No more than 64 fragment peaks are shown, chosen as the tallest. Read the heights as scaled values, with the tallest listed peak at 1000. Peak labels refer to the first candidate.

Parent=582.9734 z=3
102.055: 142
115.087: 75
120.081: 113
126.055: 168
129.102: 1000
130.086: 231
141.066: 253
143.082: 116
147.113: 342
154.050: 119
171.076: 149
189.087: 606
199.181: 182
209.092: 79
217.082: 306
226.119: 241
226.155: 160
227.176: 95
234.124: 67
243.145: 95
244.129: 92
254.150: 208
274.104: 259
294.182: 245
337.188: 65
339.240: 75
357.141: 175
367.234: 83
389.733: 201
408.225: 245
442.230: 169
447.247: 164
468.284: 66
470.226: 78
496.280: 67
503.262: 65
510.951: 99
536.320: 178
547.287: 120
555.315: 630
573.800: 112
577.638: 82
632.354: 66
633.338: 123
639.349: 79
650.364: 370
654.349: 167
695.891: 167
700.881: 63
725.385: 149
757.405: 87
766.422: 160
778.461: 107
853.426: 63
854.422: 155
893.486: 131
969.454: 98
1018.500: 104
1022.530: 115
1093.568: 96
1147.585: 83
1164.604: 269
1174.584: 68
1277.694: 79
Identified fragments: no assignments
Suggested sequence: not identified

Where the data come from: Source organism: Borreliella burgdorferi.